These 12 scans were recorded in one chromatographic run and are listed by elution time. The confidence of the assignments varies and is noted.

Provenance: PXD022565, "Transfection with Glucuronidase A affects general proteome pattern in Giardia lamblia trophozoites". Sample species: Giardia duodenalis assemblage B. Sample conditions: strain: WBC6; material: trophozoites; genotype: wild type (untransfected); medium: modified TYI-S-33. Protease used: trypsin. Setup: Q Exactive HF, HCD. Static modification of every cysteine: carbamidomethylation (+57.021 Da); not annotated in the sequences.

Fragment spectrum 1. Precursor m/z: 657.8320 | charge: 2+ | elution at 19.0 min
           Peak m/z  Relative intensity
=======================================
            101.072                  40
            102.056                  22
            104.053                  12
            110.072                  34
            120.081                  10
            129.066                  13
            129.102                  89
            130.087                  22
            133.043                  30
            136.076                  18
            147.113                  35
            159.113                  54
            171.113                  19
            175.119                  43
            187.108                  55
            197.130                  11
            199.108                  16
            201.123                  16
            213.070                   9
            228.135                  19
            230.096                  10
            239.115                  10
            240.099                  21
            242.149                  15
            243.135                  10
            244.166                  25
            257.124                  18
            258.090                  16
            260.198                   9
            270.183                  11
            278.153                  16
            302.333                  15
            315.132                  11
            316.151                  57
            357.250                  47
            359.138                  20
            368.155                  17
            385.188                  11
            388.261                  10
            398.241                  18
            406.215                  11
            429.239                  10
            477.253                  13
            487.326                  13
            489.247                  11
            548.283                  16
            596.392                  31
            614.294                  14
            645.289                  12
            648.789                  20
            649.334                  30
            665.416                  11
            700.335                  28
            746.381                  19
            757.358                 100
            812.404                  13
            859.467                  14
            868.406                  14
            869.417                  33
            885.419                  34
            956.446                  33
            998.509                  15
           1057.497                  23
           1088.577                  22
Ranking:
#1 SVELQGPNGQER picked at isotope +1	90%
Mods: none; Bonds covered: 7 of 11; Measured neutral mass: 1313.649 Da (M+1 peak)
Fragment ions: 175.119 [y1+] | 489.247 [y4+] | 700.335 [y6+] | 757.358 [y7+] | 885.419 [y8+] | 998.509 [y9+] | 187.108 [b2+] | 316.151 [b3+] | 429.239 [b4+] | 868.406 [y8-NH3+] | 159.113 [a2+] | 315.132 [internal GQE] | 101.072 [immonium Q] | 102.056 [immonium E] | 869.417 [y8-NH3+ iso1]

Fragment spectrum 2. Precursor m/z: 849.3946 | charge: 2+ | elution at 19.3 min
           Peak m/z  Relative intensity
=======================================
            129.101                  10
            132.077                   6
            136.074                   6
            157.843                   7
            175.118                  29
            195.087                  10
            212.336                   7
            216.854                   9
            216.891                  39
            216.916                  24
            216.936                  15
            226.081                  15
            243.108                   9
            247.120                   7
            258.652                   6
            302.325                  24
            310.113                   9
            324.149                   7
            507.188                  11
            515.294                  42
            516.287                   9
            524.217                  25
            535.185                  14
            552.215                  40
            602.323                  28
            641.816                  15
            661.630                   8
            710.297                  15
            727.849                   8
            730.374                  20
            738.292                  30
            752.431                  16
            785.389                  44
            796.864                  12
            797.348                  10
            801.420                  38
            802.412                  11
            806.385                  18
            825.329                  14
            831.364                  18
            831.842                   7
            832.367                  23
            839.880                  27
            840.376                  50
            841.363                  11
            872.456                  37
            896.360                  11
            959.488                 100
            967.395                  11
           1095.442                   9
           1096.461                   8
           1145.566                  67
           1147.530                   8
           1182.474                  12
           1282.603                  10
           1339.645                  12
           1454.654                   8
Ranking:
#1 NQDGHWSAAQSPGSVR picked at isotope +1	99%
Mods: none; Bonds covered: 11 of 15; Measured neutral mass: 1696.775 Da (M+1 peak)
Fragment ions: 175.118 [y1+] | 515.294 [y5+] | 602.323 [y6+] | 730.374 [y7+] | 801.420 [y8+] | 872.456 [y9+] | 959.488 [y10+] | 1145.566 [y11+] | 641.816 [y12++] | 1339.645 [y13+] | 243.108 [b2+] | 552.215 [b5+] | 738.292 [b6+] | 825.329 [b7+] | 896.360 [b8+] | 967.395 [b9+] | 1182.474 [b11+] | 226.081 [b2-NH3+] | 535.185 [b5-NH3+] | 524.217 [a5+] | 710.297 [a6+] | 839.880 [precursor-H2O++] | 840.376 [precursor-NH3++] | 195.087 [internal GH] | 310.113 [internal DGH]

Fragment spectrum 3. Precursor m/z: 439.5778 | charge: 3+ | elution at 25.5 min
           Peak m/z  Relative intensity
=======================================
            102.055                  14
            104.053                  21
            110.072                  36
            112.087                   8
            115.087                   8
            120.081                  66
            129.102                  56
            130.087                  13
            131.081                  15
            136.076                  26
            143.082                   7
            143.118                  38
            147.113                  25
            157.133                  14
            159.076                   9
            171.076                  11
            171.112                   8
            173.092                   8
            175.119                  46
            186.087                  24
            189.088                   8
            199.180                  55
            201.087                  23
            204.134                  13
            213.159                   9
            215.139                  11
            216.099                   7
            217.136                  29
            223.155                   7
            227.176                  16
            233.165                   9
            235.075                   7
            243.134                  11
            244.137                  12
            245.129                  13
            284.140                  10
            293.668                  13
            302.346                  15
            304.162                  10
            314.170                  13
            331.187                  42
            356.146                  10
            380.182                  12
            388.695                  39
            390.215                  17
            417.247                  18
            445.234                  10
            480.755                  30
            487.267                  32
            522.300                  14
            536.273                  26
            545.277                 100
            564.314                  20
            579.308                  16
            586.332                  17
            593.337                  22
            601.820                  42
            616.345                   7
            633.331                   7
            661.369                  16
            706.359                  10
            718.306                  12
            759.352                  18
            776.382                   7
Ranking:
#1 LLEAIPTSCRR picked at isotope +1	99%
Mods: only the fixed ones; Bonds covered: 6 of 10; Measured neutral mass: 1315.712 Da (M+1 peak)
Fragment ions: 175.119 [y1+] | 776.382 [y6+] | 388.695 [y6++] | 445.234 [y7++] | 480.755 [y8++] | 545.277 [y9++] | 601.820 [y10++] | 227.176 [b2+] | 759.352 [y6-NH3+] | 380.182 [y6-NH3++] | 536.273 [y9-H2O++] | 199.180 [a2+] | 314.170 [internal LEA] | 102.055 [immonium E] | 112.087 [immonium R-NH3]

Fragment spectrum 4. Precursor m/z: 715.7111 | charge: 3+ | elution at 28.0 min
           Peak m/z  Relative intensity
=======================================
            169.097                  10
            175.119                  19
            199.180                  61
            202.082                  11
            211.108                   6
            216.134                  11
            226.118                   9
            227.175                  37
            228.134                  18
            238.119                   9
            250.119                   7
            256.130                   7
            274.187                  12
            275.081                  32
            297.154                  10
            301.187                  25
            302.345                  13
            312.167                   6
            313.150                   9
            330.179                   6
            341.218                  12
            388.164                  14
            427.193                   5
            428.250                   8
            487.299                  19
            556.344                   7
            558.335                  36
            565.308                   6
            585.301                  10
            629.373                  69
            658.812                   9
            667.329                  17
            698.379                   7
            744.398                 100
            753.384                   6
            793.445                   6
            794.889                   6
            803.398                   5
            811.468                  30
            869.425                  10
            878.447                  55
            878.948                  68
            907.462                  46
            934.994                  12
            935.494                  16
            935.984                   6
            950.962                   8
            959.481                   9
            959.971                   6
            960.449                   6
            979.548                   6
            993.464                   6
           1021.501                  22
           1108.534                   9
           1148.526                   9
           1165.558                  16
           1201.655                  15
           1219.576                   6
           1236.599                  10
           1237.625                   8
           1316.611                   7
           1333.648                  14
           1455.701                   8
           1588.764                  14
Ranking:
#1 ILNSKPSAPAGSNYDAANVVR picked at isotope +1	99%
Mods: none; Bonds covered: 16 of 20; Protein's organism: Giardia duodenalis; Measured neutral mass: 2144.111 Da (M+1 peak)
Fragment ions: 175.119 [y1+] | 274.187 [y2+] | 487.299 [y4+] | 558.335 [y5+] | 629.373 [y6+] | 744.398 [y7+] | 907.462 [y8+] | 1021.501 [y9+] | 1108.534 [y10+] | 1165.558 [y11+] | 1236.599 [y12+] | 1333.648 [y13+] | 667.329 [y13++] | 1588.764 [y16+] | 794.889 [y16++] | 959.481 [y19++] | 227.175 [b2+] | 341.218 [b3+] | 428.250 [b4+] | 556.344 [b5+] | 811.468 [b8+] | 979.548 [b10+] | 1148.526 [y11-NH3+] | 1219.576 [y12-NH3+] | 1316.611 [y13-NH3+] | 658.812 [y13-NH3++] | 950.962 [y19-NH3++] | 199.180 [a2+] | 169.097 [internal AP] | 202.082 [internal NS] | 216.134 [internal SK] | 226.118 [internal PAG] | 228.134 [internal LN] | 238.119 [internal PSA-H2O] | 256.130 [internal PSA] | 297.154 [internal APAG] | 312.167 [internal NSK-H2O] | 313.150 [internal PAGS] | 330.179 [internal NSK] | 427.193 [internal PAGSN]

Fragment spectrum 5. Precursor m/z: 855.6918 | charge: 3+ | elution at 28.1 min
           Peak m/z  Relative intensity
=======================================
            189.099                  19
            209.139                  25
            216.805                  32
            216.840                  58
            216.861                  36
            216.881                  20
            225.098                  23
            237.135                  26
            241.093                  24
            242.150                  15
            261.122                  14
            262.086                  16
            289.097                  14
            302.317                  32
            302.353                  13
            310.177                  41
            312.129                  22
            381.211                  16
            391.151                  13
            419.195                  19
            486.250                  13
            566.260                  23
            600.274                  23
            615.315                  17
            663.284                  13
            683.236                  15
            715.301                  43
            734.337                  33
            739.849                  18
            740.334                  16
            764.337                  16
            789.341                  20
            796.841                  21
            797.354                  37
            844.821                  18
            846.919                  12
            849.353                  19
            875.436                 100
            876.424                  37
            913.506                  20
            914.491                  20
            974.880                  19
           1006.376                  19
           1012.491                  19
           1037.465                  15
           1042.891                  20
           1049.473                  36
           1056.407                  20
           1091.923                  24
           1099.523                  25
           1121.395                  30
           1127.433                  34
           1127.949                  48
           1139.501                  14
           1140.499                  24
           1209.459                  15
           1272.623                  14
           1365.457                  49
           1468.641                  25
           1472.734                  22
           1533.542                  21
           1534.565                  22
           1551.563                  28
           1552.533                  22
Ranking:
#1 ARQEDDCMDEDVSHPYYAAYK picked at isotope +2	99%
Mods: only the fixed ones; Bonds covered: 12 of 20; Measured neutral mass: 2564.054 Da (M+2 peak)
Fragment ions: 310.177 [y2+] | 381.211 [y3+] | 615.315 [y5+] | 875.436 [y7+] | 1012.491 [y8+] | 1099.523 [y9+] | 600.274 [b5+] | 715.301 [b6+] | 1006.376 [b8+] | 1121.395 [b9+] | 1365.457 [b11+] | 683.236 [b11++] | 1551.563 [b13+] | 844.821 [b14++] | 974.880 [b16++] | 1056.407 [b17++] | 1091.923 [b18++] | 1127.433 [b19++] | 1533.542 [b13-H2O+] | 1534.565 [b13-NH3+] | 849.353 [precursor-NH3+++] | 566.260 [internal PYYAA]

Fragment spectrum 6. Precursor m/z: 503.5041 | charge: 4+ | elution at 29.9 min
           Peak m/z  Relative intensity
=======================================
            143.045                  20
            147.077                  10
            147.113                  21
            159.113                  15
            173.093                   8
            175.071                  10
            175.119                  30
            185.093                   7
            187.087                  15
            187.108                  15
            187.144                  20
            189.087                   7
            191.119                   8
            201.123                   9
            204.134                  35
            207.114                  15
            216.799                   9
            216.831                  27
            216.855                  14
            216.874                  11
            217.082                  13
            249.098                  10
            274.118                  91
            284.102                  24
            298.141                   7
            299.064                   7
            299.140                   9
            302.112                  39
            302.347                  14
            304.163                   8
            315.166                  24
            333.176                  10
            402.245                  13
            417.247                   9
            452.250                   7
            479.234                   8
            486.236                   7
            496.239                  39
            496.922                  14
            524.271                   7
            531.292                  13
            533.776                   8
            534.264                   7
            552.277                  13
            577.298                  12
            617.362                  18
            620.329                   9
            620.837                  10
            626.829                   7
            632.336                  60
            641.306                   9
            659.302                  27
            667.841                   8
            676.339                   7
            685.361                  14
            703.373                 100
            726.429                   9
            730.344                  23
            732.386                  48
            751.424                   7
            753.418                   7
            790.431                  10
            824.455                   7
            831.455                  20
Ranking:
#1 VSEFKDKYPSVAYYEGK picked at isotope +1	85%
Mods: none; Bonds covered: 7 of 16; Measured neutral mass: 2009.987 Da (M+1 peak)
Fragment ions: 147.113 [y1+] | 204.134 [y2+] | 333.176 [y3+] | 496.239 [y4+] | 659.302 [y5+] | 730.344 [y6+] | 187.108 [b2+] | 676.339 [b12++] | 315.166 [y3-H2O+] | 298.141 [b3-H2O+] | 667.841 [b12-NH3++] | 159.113 [a2+]

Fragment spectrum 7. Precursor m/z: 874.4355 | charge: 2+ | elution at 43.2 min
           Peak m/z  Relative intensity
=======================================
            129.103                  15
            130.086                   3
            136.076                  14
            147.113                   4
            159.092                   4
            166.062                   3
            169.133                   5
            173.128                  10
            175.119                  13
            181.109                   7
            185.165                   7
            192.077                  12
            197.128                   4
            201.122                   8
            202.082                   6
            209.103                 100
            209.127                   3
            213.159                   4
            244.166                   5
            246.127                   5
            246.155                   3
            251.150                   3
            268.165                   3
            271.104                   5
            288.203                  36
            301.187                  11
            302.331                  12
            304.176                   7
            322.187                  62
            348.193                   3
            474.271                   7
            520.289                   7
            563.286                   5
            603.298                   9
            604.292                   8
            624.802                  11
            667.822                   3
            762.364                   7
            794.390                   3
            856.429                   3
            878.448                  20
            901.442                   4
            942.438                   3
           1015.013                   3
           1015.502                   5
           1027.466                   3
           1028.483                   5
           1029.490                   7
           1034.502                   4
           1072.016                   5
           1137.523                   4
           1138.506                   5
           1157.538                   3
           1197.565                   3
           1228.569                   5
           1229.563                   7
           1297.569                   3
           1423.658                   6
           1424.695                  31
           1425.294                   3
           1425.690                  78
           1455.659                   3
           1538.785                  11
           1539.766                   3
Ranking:
#1 AHLPVAESFGFDADLR picked at isotope +3	60%
Measured neutral mass: 1746.856 Da (M+3 peak)
Fragment ions: 175.119 [y1+] | 288.203 [y2+] | 474.271 [y4+] | 209.103 [b2+] | 322.187 [b3+] | 1138.506 [y10-H2O+] | 304.176 [b3-H2O+] | 181.109 [a2+] | 268.165 [internal PVA]

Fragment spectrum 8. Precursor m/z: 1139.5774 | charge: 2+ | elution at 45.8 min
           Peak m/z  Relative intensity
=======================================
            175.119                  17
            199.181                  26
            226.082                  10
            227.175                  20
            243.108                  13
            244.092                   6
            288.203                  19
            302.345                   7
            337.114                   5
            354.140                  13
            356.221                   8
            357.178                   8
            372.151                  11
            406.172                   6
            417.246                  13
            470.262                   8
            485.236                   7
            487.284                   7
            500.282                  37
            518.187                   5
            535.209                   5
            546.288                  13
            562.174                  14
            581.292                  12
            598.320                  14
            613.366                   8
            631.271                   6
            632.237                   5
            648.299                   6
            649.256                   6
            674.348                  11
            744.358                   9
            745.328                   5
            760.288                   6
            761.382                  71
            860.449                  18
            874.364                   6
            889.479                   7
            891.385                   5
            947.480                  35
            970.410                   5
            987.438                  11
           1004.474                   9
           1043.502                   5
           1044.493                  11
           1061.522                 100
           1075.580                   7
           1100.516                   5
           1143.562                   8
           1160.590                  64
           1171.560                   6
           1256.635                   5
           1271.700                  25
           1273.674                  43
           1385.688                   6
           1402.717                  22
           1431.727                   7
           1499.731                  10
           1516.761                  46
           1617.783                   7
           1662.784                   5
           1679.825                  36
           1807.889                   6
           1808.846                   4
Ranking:
#1 LIENQYNELVNSVSQEELR picked at isotope +1	99%
Mods: none; Bonds covered: 17 of 18; Measured neutral mass: 2277.140 Da (M+1 peak)
Fragment ions: 175.119 [y1+] | 288.203 [y2+] | 417.246 [y3+] | 546.288 [y4+] | 674.348 [y5+] | 860.449 [y7+] | 947.480 [y8+] | 1061.522 [y9+] | 1160.590 [y10+] | 1273.674 [y11+] | 1402.717 [y12+] | 1679.825 [y14+] | 1807.889 [y15+] | 227.175 [b2+] | 356.221 [b3+] | 470.262 [b4+] | 598.320 [b5+] | 761.382 [b6+] | 1004.474 [b8+] | 1516.761 [b13+] | 1043.502 [y9-H2O+] | 1044.493 [y9-NH3+] | 1143.562 [y10-NH3+] | 1385.688 [y12-NH3+] | 1662.784 [y14-NH3+] | 581.292 [b5-NH3+] | 744.358 [b6-NH3+] | 987.438 [b8-NH3+] | 1100.516 [b9-NH3+] | 1499.731 [b13-NH3+] | 199.181 [a2+] | 226.082 [internal EN-H2O] | 243.108 [internal NQ] | 244.092 [internal EN] | 354.140 [internal ENQ-H2O] | 357.178 [internal IEN] | 372.151 [internal ENQ] | 406.172 [internal NQY] | 485.236 [internal IENQ]

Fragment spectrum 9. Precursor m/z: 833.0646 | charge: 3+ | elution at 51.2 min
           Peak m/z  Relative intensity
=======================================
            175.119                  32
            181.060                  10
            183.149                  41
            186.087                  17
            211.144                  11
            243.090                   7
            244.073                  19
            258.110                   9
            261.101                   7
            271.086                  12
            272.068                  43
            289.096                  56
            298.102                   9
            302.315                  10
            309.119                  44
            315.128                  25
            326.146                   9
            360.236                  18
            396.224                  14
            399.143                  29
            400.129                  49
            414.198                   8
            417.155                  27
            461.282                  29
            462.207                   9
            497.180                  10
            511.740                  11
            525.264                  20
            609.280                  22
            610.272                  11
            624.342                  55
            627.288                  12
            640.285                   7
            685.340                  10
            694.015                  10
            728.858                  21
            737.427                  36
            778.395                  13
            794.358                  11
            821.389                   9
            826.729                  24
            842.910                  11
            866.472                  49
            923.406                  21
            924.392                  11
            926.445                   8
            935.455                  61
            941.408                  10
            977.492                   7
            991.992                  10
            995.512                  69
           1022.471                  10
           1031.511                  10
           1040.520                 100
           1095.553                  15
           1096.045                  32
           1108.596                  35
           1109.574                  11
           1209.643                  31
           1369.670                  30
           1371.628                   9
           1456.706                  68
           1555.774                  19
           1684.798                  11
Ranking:
#1 QCQPIGQEVSCTLEELYTGKR picked at isotope +1	99%
Mods: only the fixed ones; Bonds covered: 17 of 20; Measured neutral mass: 2496.172 Da (M+1 peak)
Fragment ions: 175.119 [y1+] | 360.236 [y3+] | 461.282 [y4+] | 624.342 [y5+] | 737.427 [y6+] | 866.472 [y7+] | 995.512 [y8+] | 1108.596 [y9+] | 1209.643 [y10+] | 1369.670 [y11+] | 685.340 [y11++] | 1456.706 [y12+] | 728.858 [y12++] | 1555.774 [y13+] | 778.395 [y13++] | 1684.798 [y14+] | 842.910 [y14++] | 935.455 [y16++] | 991.992 [y17++] | 1040.520 [y18++] | 694.015 [y18+++] | 289.096 [b2+] | 417.155 [b3+] | 627.288 [b5+] | 941.408 [b8+] | 977.492 [y8-H2O+] | 926.445 [y16-H2O++] | 1031.511 [y18-H2O++] | 1095.553 [y19-H2O++] | 1096.045 [y19-NH3++] | 271.086 [b2-H2O+] | 272.068 [b2-NH3+] | 399.143 [b3-H2O+] | 400.129 [b3-NH3+] | 497.180 [b4-NH3+] | 609.280 [b5-H2O+] | 794.358 [b7-H2O+] | 923.406 [b8-H2O+] | 924.392 [b8-NH3+] | 1022.471 [b9-H2O+] | 261.101 [a2+] | 826.729 [precursor-H2O+++] | 183.149 [internal PI-CO] | 186.087 [internal GQ] | 211.144 [internal PI] | 258.110 [internal QE] | 315.128 [internal GQE] | 396.224 [internal QPIG] | 414.198 [internal GQEV] | 525.264 [internal PIGQE]

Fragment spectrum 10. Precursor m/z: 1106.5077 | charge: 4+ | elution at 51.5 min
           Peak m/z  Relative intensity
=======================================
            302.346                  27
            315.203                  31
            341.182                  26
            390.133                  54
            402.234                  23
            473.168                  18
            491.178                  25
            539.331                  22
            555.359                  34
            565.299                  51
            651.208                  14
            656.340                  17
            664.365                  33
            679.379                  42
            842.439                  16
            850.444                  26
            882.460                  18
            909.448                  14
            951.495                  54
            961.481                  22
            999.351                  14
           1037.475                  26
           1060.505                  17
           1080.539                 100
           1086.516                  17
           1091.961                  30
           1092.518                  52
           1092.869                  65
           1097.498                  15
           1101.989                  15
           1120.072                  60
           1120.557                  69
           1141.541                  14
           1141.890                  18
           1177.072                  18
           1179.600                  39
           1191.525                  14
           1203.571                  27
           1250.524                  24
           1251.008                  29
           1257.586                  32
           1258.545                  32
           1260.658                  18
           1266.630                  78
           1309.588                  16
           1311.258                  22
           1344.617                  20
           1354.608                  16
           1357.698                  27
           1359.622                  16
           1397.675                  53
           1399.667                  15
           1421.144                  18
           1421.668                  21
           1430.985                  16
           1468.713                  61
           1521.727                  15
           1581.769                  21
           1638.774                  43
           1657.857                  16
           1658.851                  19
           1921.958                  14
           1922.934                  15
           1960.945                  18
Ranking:
#1 MEETCYNAFPHTVTSYHNPGYPDKLAMSVETWVYSAPK picked at isotope +2	75%
#2 MEETCYNAFPHTVTSYHN[+0.9840]PGYPDKLAMSVETWVYSAPK picked at isotope +1	20%
Deamidation and a 13C precursor both add about 1 Da.
Measured neutral mass: 4422.002 Da (M+2 peak)
Fragment ions (first sequence): 315.203 [y3+] | 402.234 [y4+] | 565.299 [y5+] | 664.365 [y6+] | 850.444 [y7+] | 951.495 [y8+] | 1080.539 [y9+] | 1179.600 [y10+] | 1266.630 [y11+] | 1397.675 [y12+] | 1468.713 [y13+] | 1581.769 [y14+] | 1921.958 [y17+] | 961.481 [y17++] | 1120.072 [y20++] | 1177.072 [y21++] | 1092.518 [y29+++] | 1141.541 [y30+++] | 1257.586 [y33+++] | 1344.617 [y35+++] | 390.133 [b3+] | 491.178 [b4+] | 651.208 [b5+] | 999.351 [b8+] | 1091.961 [b18++] | 1250.524 [b21++] | 473.168 [b4-H2O+] | 341.182 [internal PDK] | 656.340 [internal PDKLAM]

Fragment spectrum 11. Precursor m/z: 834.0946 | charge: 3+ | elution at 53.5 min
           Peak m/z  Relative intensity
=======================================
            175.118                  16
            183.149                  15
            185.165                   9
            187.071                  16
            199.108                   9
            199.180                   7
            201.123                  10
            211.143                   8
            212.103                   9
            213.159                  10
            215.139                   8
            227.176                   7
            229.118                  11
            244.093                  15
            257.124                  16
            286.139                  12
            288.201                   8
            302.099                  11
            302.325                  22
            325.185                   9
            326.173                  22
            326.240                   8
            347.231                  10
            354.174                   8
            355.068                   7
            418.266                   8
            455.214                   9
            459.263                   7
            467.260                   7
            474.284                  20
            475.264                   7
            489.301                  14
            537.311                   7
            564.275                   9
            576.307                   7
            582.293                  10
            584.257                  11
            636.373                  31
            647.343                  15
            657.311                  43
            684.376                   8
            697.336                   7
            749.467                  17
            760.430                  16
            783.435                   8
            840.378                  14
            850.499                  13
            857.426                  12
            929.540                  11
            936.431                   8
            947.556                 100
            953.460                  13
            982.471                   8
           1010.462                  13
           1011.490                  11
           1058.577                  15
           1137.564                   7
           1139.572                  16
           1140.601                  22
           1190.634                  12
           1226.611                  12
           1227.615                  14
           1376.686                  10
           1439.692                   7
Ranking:
#1 AANPLDEELGLDADQPTIFAATVK picked at isotope +1	99%
Mods: none; Bonds covered: 16 of 23; Measured neutral mass: 2499.262 Da (M+1 peak)
Fragment ions: 347.231 [y3+] | 418.266 [y4+] | 489.301 [y5+] | 636.373 [y6+] | 749.467 [y7+] | 850.499 [y8+] | 947.556 [y9+] | 474.284 [y9++] | 1190.634 [y11+] | 1376.686 [y13+] | 257.124 [b3+] | 354.174 [b4+] | 467.260 [b5+] | 582.293 [b6+] | 840.378 [b8+] | 953.460 [b9+] | 1010.462 [b10+] | 201.123 [y4-NH3++] | 929.540 [y9-H2O+] | 1058.577 [y10-NH3+] | 564.275 [b6-H2O+] | 936.431 [b9-NH3+] | 183.149 [internal PL-CO] | 187.071 [internal DA] | 199.108 [internal PT] | 211.143 [internal PL] | 212.103 [internal NP] | 215.139 [internal TI] | 229.118 [internal LD] | 244.093 [internal DQ] | 286.139 [internal GLD] | 302.099 [internal DAD] | 325.185 [internal NPL] | 326.173 [internal PLD] | 455.214 [internal PLDE] | 459.263 [internal PTIF] | 584.257 [internal PLDEE] | 697.336 [internal PLDEEL]

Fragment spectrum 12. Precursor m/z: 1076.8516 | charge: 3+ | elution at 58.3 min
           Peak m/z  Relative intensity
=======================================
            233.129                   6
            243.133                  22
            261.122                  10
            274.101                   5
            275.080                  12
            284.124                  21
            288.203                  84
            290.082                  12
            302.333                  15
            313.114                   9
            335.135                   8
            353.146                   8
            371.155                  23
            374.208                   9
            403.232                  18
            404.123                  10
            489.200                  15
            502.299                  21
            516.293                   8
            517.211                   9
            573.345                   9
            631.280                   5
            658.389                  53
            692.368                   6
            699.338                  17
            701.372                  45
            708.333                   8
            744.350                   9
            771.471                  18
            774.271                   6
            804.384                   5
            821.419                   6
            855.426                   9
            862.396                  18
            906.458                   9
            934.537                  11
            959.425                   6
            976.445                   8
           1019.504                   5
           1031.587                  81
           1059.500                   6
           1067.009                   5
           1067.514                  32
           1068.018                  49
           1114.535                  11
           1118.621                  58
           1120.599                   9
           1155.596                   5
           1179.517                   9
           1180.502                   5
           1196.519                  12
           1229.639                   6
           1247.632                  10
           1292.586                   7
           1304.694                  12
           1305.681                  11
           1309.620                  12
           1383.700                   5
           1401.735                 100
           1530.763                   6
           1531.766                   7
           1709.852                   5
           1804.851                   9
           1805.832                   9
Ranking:
#1 LEMDPIYNGYIIGGCEPGESPYIGVVDLR picked at isotope +2	99%
Mods: only the fixed ones; Bonds covered: 18 of 28; Measured neutral mass: 3227.533 Da (M+2 peak)
Fragment ions: 288.203 [y2+] | 403.232 [y3+] | 502.299 [y4+] | 658.389 [y6+] | 771.471 [y7+] | 934.537 [y8+] | 1031.587 [y9+] | 516.293 [y9++] | 1118.621 [y10+] | 1304.694 [y12+] | 1401.735 [y13+] | 701.372 [y13++] | 1804.851 [y17+] | 243.133 [b2+] | 489.200 [b4+] | 699.338 [b6+] | 862.396 [b7+] | 976.445 [b8+] | 1196.519 [b10+] | 1309.620 [b11+] | 1229.639 [y11-H2O+] | 692.368 [y13-H2O++] | 959.425 [b8-NH3+] | 1292.586 [b11-NH3+] | 233.129 [internal PY-CO] | 261.122 [internal PY] | 274.101 [internal GES] | 275.080 [internal GGC] | 284.124 [internal EPG] | 290.082 [internal CE] | 335.135 [internal YNG] | 371.155 [internal PGES] | 374.208 [internal PIY] | 404.123 [internal GGCE] | 708.333 [internal PIYNGY]